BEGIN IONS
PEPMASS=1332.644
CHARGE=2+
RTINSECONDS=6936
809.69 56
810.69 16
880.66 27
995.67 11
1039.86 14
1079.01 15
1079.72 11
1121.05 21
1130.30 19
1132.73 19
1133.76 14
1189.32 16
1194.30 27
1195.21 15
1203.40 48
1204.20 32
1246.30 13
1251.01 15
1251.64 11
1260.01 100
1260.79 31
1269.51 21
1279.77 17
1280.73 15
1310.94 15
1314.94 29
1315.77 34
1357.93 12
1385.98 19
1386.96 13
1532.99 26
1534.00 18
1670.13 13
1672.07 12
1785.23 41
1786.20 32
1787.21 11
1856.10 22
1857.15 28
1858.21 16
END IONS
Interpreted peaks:
809.69	b_7
810.69	b_7 isotope
880.66	y_7
995.67	y_8
1039.86	b_9
1132.73	y_9
1133.76	y_9 isotope
1203.40	b_20++
1260.01	b_21++
1279.77	y_10
1280.73	y_10 isotope
1314.94	b_11
1357.93	a_12
1385.98	b_12
1386.96	b_12 isotope
1532.99	b_13
1534.00	b_13 isotope
1670.13	b_14
1785.23	b_15
1786.20	b_15 isotope
1856.10	y_15
1857.15	y_15 isotope
Proposed sequence: LVRPEVDVMC(pam)TAFHDNEETFLK
How sure: 0.35
Observed mass: 2663.273 Da

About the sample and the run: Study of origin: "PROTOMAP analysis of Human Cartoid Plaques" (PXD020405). Biological source: Homo sapiens. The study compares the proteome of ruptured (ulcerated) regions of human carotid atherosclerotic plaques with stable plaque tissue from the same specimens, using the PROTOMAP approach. 100 µg protein extract separated on 10% SDS-PAGE; each lane cut into 22 bands, in-gel trypsin digestion; label-free LC-MS/MS on LTQ or LTQ Orbitrap Velos. Recorded for this sample: material: carotid atherosclerotic plaque tissue; clinical group: carotid atherosclerosis; method: SDS-PAGE in-gel tryptic digest, label-free LC-MS/MS; fraction: gel band 9. Digestion enzyme: trypsin. Fragmentation was done with CID. Fragment m/z values are accurate only to about 0.5.